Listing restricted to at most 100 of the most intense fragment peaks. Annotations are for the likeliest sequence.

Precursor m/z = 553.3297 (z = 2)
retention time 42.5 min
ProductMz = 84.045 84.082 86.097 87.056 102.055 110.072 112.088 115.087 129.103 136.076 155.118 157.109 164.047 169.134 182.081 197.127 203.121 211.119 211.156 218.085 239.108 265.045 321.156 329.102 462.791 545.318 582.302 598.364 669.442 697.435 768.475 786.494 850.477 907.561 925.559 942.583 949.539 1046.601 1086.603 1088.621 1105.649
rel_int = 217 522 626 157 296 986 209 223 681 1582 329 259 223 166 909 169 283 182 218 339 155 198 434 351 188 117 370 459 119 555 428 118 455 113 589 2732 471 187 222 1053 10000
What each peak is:
182.081: y1
850.477: y8
949.539: y9
598.364: b6
697.435: b7
768.475: b8
462.791: b9(2+)
321.156: y2-NH3
669.442: a7
1105.649: prec
86.097: imm L/I
112.088: imm R-NH3
136.076: imm Y
First choice: RVIGTAVARY
Certainty: confident
Close rivals: none
Chemical formula: C49H84N16O13
Intensity explained: 59%
Bonds covered: 6 of 9

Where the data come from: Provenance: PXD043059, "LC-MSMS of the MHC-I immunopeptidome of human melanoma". The biological source of the sample is Homo sapiens. Sample conditions: extract: MHC class I immunoprecipitated peptides. No enzymatic digestion preceded the measurement of these peptides. Analysis was carried out on orbitrap.